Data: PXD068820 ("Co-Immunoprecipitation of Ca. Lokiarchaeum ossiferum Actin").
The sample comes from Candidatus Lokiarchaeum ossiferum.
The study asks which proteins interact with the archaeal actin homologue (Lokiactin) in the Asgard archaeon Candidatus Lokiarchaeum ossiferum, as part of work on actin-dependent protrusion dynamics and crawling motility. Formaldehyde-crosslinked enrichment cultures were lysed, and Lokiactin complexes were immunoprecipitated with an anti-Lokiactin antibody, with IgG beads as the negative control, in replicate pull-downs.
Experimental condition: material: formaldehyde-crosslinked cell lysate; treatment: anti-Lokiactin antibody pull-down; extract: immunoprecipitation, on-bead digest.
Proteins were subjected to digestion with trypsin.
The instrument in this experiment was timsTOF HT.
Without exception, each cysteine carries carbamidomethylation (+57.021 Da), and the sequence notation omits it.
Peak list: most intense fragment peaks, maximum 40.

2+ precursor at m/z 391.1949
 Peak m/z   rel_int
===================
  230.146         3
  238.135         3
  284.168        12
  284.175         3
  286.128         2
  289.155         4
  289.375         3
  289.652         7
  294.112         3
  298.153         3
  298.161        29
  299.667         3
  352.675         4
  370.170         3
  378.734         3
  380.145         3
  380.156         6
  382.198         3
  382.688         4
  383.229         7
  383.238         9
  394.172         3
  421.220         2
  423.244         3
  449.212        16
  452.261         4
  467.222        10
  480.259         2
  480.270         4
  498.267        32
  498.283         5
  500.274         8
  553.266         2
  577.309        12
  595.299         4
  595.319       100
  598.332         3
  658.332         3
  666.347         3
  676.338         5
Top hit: DAPDVHK
Estimated confidence: 99%
Modifications: none; Precursor error: -1.8 ppm; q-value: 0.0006; From protein: Uncharacterized protein (NEF87_002070, A0ABY6HQW4); Protein positions: 20-26; Organism: Candidatus Lokiarchaeum; Observed mass: 780.375 Da
Ions assigned:
* 284.168 = y2
* 383.238 = y3
* 498.267 = y4
* 595.319 = y5
* 298.161 = y5++
* 666.347 = y6
* 480.259 = y4-H2O
* 577.309 = y5-H2O
* 289.155 = y5-H2O++
* 289.652 = y5-NH3++
* 382.198 = prec-H2O++
* 382.688 = prec-NH3++
* 449.212 = internal-PDVH